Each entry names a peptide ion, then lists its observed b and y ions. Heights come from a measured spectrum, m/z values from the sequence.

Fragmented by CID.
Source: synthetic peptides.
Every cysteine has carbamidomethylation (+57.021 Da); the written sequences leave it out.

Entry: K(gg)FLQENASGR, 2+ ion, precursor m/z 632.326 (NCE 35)
232.140:5 [y2], 319.172:15 [y3], 390.214:38 [b2], 503.298:52 [b3]
504.252:39 [y5], 511.257:2 [y9^2], 760.399:11 [b5], 761.354:66 [y7]
874.442:100 [b6], 945.479:8 [b7], 1021.506:9 [y9], 1032.511:7 [b8]
1089.532:2 [b9]

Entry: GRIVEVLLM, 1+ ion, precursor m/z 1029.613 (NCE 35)
327.214:3 [b3], 376.226:1 [y3], 426.282:7 [b4], 475.295:2 [y4]
555.325:72 [b5], 604.337:3 [y5], 654.393:25 [b6], 767.477:55 [b7]
880.561:100 [b8], 972.591:4 [y8]

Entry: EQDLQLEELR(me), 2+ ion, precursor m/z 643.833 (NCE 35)
189.135:5 [y1], 258.108:3 [b2], 302.219:20 [y2], 373.135:2 [b3]
431.261:41 [y3], 457.769:2 [y7^2], 486.219:3 [b4], 515.282:3 [y8^2]
560.304:62 [y4], 579.312:6 [y9^2], 614.278:5 [b5], 673.388:100 [y5]
727.362:4 [b6], 801.446:78 [y6], 856.405:3 [b7], 914.531:8 [y7]
985.447:2 [b8], 1029.557:19 [y8], 1098.531:4 [b9]

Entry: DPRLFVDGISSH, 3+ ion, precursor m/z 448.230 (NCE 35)
156.077:12 [y1], 185.098:1 [b3^2], 222.116:3 [y4^2], 241.640:2 [b4^2]
243.109:10 [y2], 250.627:6 [y5^2], 308.140:26 [y6^2], 315.174:15 [b5^2]
330.141:100 [y3], 357.674:14 [y7^2], 364.708:96 [b6^2], 369.188:3 [b3]
422.222:51 [b7^2], 431.209:8 [y8^2], 482.272:10 [b4], 487.751:1 [y9^2]
500.246:40 [y5], 507.274:46 [b9^2], 550.790:7 [b10^2], 565.801:3 [y10^2]
594.306:3 [b11^2], 614.328:3 [y11^2], 615.273:54 [y6], 629.341:36 [b5]
714.342:6 [y7], 728.409:23 [b6], 843.436:5 [b7], 900.457:8 [b8]

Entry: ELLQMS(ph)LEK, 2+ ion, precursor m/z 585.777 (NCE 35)
243.134:24 [b2], 276.155:9 [y2], 278.623:2 [y4^2], 344.143:4 [y5^2]
356.218:12 [b3], 389.239:6 [y3], 408.172:8 [y6^2], 464.714:59 [y7^2]
484.277:10 [b4], 521.256:23 [y8^2], 556.238:100 [y4], 615.317:6 [b5]
687.278:78 [y5], 782.315:3 [b6], 815.337:16 [y6], 895.399:3 [b7]
928.421:36 [y7], 1024.442:8 [b8], 1041.505:8 [y8]

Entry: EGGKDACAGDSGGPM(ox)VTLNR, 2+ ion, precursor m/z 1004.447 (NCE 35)
402.246:8 [y3], 487.215:8 [b5], 503.294:25 [y4], 558.252:10 [b6]
602.362:8 [y5], 718.282:8 [b7], 761.343:2 [y15^2], 789.320:12 [b8]
846.341:18 [b9], 882.904:5 [y17^2], 903.472:10 [y8], 911.415:22 [y18^2]
939.925:12 [y19^2], 960.493:25 [y9], 961.368:98 [b10], 1047.525:100 [y10]
1048.400:75 [b11], 1105.422:5 [b12], 1162.443:12 [b13], 1219.574:20 [y12]
1290.611:15 [y13], 1406.531:2 [b15], 1450.641:10 [y14], 1505.599:10 [b16]
1521.678:18 [y15], 1636.705:8 [y16]

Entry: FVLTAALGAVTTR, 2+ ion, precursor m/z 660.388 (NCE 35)
247.144:5 [b2], 276.167:6 [y2], 302.674:4 [y6^2], 359.216:2 [y7^2]
360.228:4 [b3], 377.214:23 [y3], 394.735:1 [y8^2], 430.253:3 [y9^2]
461.276:4 [b4], 476.283:25 [y4], 480.777:3 [y10^2], 532.313:10 [b5]
537.319:14 [y11^2], 547.320:24 [y5], 586.854:7 [y12^2], 603.350:19 [b6]
604.341:100 [y6], 716.434:40 [b7], 717.425:37 [y7], 773.456:13 [b8]
788.462:30 [y8], 844.493:18 [b9], 859.500:13 [y9], 943.561:21 [b10]
960.547:14 [y10], 1044.609:7 [b11], 1073.631:13 [y11], 1145.656:4 [b12]

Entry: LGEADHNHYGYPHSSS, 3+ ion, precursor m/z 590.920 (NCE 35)
171.113:4 [b2], 193.082:2 [y2], 280.114:4 [y3], 300.155:9 [b3]
339.148:1 [y6^2], 367.659:2 [y7^2], 371.193:5 [b4], 417.173:5 [y4]
437.694:49 [b8^2], 449.190:19 [y8^2], 486.219:12 [b5], 514.226:40 [y5]
517.720:12 [y9^2], 519.225:59 [b9^2], 547.736:36 [b10^2], 574.741:7 [y10^2]
623.278:8 [b6], 629.268:37 [b11^2], 643.271:18 [y11^2], 677.289:13 [y6]
700.784:19 [y12^2], 734.310:54 [y7], 736.303:84 [y13^2], 746.324:100 [b13^2]
789.840:9 [b14^2], 800.824:32 [y14^2], 829.335:77 [y15^2], 833.356:2 [b15^2]
874.380:22 [b8], 897.374:21 [y8], 1034.433:2 [y9], 1257.528:3 [b11]

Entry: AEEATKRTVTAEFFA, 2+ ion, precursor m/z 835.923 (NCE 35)
237.123:2 [y2], 330.130:4 [b3], 384.192:4 [y3], 393.709:1 [b7^2]
401.167:4 [b4], 444.233:3 [b8^2], 493.767:3 [b9^2], 502.214:4 [b5]
513.234:11 [y4], 521.272:2 [y9^2], 544.291:6 [b10^2], 579.809:3 [b11^2]
584.271:4 [y5], 585.319:4 [y10^2], 630.309:4 [b6], 635.843:7 [y11^2]
644.331:21 [b12^2], 671.362:8 [y12^2], 685.319:3 [y6], 717.865:34 [b13^2]
735.883:16 [y13^2], 784.388:1 [y7], 786.410:7 [b7], 791.399:100 [b14^2]
800.404:26 [y14^2], 887.458:7 [b8], 986.527:14 [b9], 1041.536:5 [y9]
1087.574:6 [b10], 1158.611:9 [b11], 1169.631:4 [y10], 1270.679:3 [y11]
1287.654:8 [b12], 1341.716:2 [y12], 1434.722:3 [b13]

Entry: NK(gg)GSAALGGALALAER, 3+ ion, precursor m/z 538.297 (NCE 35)
175.119:5 [y1], 286.643:2 [b5^2], 304.162:50 [y2], 322.162:2 [b6^2]
336.706:7 [y6^2], 357.188:12 [b2], 372.224:2 [y7^2], 375.199:73 [y3]
378.704:4 [b7^2], 400.735:4 [y8^2], 407.214:6 [b8^2], 414.210:3 [b3]
429.246:10 [y9^2], 435.725:13 [b9^2], 471.244:50 [b10^2], 485.788:5 [y10^2]
488.283:85 [y4], 501.242:4 [b4], 521.306:3 [y11^2], 527.786:85 [b11^2]
556.825:2 [y12^2], 559.320:87 [y5], 563.304:95 [b12^2], 572.279:2 [b5]
600.341:1 [y13^2], 619.846:85 [b13^2], 628.852:4 [y14^2], 643.316:15 [b6]
655.365:100 [b14^2], 672.404:28 [y6], 719.886:30 [b15^2], 743.441:5 [y7]
749.920:3 [y15^2], 756.400:15 [b7], 800.462:5 [y8], 813.421:5 [b8]
857.484:6 [y9], 870.443:2 [b9], 941.480:9 [b10]

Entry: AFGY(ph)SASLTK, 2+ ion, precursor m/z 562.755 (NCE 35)
219.113:16 [b2], 248.160:4 [y2], 276.134:4 [b3], 361.245:3 [y3]
448.277:9 [y4], 453.702:25 [y8^2], 519.314:13 [y5], 527.236:32 [y9^2]
606.346:16 [y6], 677.233:3 [b6], 764.265:1 [b7], 849.375:10 [y7]
877.349:3 [b8], 906.397:100 [y8], 978.397:3 [b9]

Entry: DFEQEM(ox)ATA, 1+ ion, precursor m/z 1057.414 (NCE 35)
409.175:2 [y4], 538.218:2 [y5], 649.246:6 [b5], 666.276:4 [y6]
795.319:4 [y7], 796.282:13 [b6], 867.319:51 [b7], 968.367:100 [b8]

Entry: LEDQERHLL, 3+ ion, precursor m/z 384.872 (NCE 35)
132.102:2 [y1], 243.134:10 [b2], 245.186:3 [y2], 358.161:2 [b3]
398.227:8 [y6^2], 454.715:11 [b7^2], 455.741:100 [y7^2], 486.219:2 [b4]
511.257:25 [b8^2], 520.262:75 [y8^2]

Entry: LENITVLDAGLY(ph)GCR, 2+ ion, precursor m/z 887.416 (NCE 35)
335.150:1 [y2], 357.177:15 [b3], 392.171:17 [y3], 470.261:9 [b4]
496.189:8 [y8^2], 552.731:1 [y9^2], 571.309:7 [b5], 602.265:13 [y10^2]
635.201:42 [y4], 652.789:24 [y11^2], 670.377:18 [b6], 709.331:17 [y12^2]
748.285:20 [y5], 766.352:38 [y13^2], 783.461:34 [b7], 805.306:61 [y6]
830.874:46 [y14^2], 876.343:76 [y7], 898.488:3 [b8], 969.525:25 [b9]
991.370:56 [y8], 1026.547:12 [b10], 1104.454:100 [y9], 1139.631:20 [b11]
1203.523:24 [y10], 1304.570:33 [y11], 1382.660:10 [b12], 1417.655:4 [y12]
1439.682:1 [b13], 1531.698:2 [y13], 1599.712:8 [b14]